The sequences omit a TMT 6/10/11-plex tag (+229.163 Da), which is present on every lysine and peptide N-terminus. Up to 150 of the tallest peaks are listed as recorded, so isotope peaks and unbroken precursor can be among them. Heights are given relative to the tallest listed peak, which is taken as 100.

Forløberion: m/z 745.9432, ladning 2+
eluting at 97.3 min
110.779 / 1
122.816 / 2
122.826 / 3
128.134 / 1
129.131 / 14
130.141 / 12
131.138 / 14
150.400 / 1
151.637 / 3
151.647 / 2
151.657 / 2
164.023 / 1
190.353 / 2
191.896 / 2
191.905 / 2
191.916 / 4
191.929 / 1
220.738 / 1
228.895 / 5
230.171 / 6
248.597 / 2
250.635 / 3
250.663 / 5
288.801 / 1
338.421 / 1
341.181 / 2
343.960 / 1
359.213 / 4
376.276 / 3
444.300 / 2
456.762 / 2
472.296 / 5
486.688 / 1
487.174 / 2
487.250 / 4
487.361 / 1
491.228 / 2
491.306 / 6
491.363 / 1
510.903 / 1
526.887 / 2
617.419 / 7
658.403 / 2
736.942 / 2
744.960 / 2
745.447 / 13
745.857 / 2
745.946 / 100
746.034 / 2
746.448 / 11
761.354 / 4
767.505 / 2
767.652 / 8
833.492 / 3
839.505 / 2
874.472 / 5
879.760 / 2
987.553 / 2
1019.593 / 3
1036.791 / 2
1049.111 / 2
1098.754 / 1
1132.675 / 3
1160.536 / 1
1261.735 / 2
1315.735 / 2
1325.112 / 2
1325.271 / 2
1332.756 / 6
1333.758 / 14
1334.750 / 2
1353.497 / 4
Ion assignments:
- 128.134: reporter ion
- 129.131: reporter ion
- 130.141: reporter ion
- 131.138: reporter ion
- 230.171: cleaved tag
- 359.213: b1
- 376.276: y1
- 444.300: a2
- 472.296: b2
- 617.419: y3
- 658.403: b4
- 736.942: precursor-H2O 2+
- 745.946: precursor 2+
- 746.448: precursor 2+ 13C
- 833.492: y5
- 874.472: b6
- 987.553: b7
- 1019.593: y7
- 1132.675: y8
Possible peptides:
  EISVTDLQK: high
Monoisotopic mass: 1489.8758 Da; Explained intensity: 58%; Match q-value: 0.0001; Neutral mass: 1489.872 Da; Order not fixed by the main ion series: S3-V4, T5-D6

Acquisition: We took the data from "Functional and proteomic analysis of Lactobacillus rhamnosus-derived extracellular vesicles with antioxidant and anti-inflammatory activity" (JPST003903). The sample was prepared from Lacticaseibacillus rhamnosus. Experimental condition: strain: BS-Pro-8 (KCTC 15876BP); material: bacterial vesicles (extracellular vesicles and cell-derived vesicles, pooled); method: TMT 6-plex, nano-LC C18, Orbitrap Exploris 480; tmt channels: extracellular vesicles and cell-derived vesicles. The digesting enzyme was trypsin. The data were collected using HCD fragmentation.